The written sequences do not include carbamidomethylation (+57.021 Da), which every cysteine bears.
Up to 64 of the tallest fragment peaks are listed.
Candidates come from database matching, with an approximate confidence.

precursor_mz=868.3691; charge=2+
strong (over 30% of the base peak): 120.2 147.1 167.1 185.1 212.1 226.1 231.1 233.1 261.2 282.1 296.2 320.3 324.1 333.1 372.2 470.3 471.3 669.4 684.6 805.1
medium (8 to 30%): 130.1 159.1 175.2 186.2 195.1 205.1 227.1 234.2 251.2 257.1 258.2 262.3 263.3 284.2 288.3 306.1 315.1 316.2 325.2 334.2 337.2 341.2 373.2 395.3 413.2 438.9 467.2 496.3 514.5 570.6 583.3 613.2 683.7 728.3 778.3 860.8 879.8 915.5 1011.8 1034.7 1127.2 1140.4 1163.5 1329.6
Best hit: EMFGDQNDDTLHWK
Reliability: 99%
Alternative assignments: none
PTMs: none | Calculated mass: 1734.7308 Da | Cleavages seen: 6 of 13 | From protein: Interleukin-13 receptor subunit alpha-1 (IL13RA1, P78552) | Location: 387-400 | Taxon: Homo sapiens | Residues the ladder does not order: E1-M2, F3-D9
Peak identities: 147.1 -> y1 | 333.1 -> y2 | 470.3 -> y3 | 583.3 -> y4 | 684.6 -> y5 | 261.2 -> b2 | 130.1 -> y1-NH3 | 315.1 -> y2-H2O | 316.2 -> y2-NH3 | 233.1 -> a2 | 120.2 -> imm(F) | 159.1 -> imm(W)

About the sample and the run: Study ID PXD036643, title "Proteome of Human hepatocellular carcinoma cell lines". This sample is of Homo sapiens origin. Proteomic profiling of nine commonly used hepatocellular carcinoma cell lines, with each cell line's digest fractionated by high-pH reversed-phase chromatography into six fractions and analysed by data-dependent LC-MS/MS. The aim is a proteome overview of the cell lines and a spectral library for DIA quantification. The runs here are the six fractions of one replicate of the HCCLM3 cell line. Conditions of this sample: run type: fraction series; strain: HCCLM3; material: cultured cells; health: hepatocellular carcinoma; medium: DMEM with 10% fetal bovine serum; extract: whole-cell lysate tryptic peptides, high-pH reversed-phase fractionated; fraction: 2. Proteolysis: trypsin. Which instrument and fragmentation? Q Exactive HF and HCD. Fragment m/z values are accurate only to about 0.5.